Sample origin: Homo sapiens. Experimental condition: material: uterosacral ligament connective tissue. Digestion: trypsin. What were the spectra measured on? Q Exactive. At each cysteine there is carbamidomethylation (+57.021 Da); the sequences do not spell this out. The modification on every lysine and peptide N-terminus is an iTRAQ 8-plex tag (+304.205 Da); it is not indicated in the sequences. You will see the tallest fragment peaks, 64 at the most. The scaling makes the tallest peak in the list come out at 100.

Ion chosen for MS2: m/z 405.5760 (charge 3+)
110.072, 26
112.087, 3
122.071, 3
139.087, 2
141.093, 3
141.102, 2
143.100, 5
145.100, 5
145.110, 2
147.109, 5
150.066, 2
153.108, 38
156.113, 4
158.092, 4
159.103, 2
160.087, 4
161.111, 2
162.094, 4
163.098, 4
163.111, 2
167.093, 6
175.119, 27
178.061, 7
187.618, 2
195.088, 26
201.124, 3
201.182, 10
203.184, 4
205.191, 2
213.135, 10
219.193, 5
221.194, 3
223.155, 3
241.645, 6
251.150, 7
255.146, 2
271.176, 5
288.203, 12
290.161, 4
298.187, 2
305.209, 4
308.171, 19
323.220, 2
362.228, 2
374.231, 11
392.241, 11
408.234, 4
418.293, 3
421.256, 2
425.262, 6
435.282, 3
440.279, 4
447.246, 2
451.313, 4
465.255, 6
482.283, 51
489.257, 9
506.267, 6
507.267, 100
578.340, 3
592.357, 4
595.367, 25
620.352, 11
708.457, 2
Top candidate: SDILGHLR
Estimated probability: 99%
Elemental formula: C46[13C]7H91N16[15N]O15
Calculated monoisotopic mass: 1213.7086 Da
Backbone bonds with an ion: 7 of 7
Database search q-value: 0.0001
Protein: Collagen alpha-3(VI) chain (COL6A3, P12111)
Order taken from the database: none
What each peak is: {"Imm-H": 110.072, "Imm-R-NH3": 112.087, "y1-NH3": 158.092, "internal GH-CO": 167.093, "y1": 175.119, "internal GH": 195.088, "y3++": 213.135, "internal HL-CO": 223.155, "y4++": 241.645, "internal HL": 251.150, "y2-NH3": 271.176, "y2": 288.203, "y5++": 298.187, "internal LGH": 308.171, "b1": 392.241, "y3-NH3": 408.234, "internal ILGH": 421.256, "y3": 425.262, "y4-NH3": 465.255, "y4": 482.283, "b2-H2O": 489.257, "b2": 507.267, "y5-NH3": 578.340, "a3": 592.357, "y5": 595.367, "b3": 620.352, "y6": 708.457}